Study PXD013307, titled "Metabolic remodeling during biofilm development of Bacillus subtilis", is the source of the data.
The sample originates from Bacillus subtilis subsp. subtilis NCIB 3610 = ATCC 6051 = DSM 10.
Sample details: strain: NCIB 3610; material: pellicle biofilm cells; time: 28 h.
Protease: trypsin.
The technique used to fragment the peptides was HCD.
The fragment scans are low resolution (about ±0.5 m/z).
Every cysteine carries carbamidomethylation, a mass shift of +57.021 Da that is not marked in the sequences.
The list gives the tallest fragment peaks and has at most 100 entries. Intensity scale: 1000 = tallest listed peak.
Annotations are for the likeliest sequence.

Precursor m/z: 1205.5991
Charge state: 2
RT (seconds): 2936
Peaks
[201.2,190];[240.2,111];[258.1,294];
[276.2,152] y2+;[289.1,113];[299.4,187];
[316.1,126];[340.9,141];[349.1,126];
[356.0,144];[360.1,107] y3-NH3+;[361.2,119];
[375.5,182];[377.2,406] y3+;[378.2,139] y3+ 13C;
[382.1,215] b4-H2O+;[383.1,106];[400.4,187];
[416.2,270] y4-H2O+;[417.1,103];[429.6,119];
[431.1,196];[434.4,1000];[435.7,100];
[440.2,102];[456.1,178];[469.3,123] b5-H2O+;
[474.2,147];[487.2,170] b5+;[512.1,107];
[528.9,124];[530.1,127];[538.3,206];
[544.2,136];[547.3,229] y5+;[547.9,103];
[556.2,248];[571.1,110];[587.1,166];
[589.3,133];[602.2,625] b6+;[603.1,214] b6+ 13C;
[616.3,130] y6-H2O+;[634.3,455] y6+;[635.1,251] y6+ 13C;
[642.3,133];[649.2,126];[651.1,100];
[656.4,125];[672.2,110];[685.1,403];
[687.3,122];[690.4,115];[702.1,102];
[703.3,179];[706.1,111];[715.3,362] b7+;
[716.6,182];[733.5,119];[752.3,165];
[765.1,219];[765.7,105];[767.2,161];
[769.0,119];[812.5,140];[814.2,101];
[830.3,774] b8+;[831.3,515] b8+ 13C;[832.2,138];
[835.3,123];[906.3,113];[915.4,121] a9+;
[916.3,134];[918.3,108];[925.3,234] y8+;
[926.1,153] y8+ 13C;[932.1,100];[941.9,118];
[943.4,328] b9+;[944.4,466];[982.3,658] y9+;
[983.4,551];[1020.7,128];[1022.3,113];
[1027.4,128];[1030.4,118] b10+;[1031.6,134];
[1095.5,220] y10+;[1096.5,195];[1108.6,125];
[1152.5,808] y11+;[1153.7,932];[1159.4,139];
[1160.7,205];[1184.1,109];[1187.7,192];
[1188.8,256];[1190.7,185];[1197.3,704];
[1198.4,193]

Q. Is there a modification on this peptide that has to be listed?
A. No, none to report.

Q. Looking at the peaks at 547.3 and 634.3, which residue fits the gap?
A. The peaks are 87.0 apart, matching serine (S) with residue mass 87.0.

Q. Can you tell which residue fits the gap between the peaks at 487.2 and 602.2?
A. The gap is 115.0, which matches aspartate (D), residue mass 115.0.

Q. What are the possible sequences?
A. KLGTSDLDISEVGLGCMSLGTEK
Match probability: 0.99

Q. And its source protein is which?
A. Uncharacterized oxidoreductase YqkF (yqkF, P54569), residues 5 to 27.